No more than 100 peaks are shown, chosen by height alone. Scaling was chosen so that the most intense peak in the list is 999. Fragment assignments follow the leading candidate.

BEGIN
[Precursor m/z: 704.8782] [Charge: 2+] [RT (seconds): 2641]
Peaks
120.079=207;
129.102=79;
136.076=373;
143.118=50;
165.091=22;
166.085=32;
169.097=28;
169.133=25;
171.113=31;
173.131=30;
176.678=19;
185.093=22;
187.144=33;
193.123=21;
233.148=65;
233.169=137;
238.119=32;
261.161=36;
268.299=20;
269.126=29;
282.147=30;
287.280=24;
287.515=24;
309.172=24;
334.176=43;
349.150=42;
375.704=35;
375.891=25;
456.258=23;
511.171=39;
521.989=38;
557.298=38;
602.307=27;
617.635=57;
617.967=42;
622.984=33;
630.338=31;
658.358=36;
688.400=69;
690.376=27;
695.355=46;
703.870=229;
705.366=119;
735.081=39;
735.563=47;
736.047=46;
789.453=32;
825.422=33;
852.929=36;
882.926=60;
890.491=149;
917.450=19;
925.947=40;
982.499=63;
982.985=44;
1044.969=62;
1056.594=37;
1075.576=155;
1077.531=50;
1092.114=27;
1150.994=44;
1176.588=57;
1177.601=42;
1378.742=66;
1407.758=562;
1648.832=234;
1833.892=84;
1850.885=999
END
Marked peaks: imm. Y = 136.076 | a2 = 143.118 | b2 = 171.113 | y2 = 233.148 | b3 = 334.176 | YGQ internal = 349.150 | y7 = 688.400 | y8 = 789.453 | y9 = 890.491 | y11 = 1075.576 | b11 = 1077.531 | b12 = 1176.588 | b12 iso1 = 1177.601
Candidate: GLYGQTTGKGNVTL, 99%
Modifications: none | Elemental formula: C61H101N17O21 | Matched intensity: 21% | Bond coverage: 7 of 13 | Species: Homo sapiens | Residues whose order the peaks leave open: G1-L2, G4-Q5, G8-N11, T13-L14

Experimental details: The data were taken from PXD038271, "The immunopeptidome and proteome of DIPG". Source organism: Homo sapiens. The sample: strain: SU-DIPG35; material: cultured cells; health: diffuse intrinsic pontine glioma; medium: tumor stem medium; extract: HLA-A2 peptide pull-down (BB7.2); method: Q Exactive Plus, nanoLC-MS/MS DDA. Enzyme: none (no digestion step).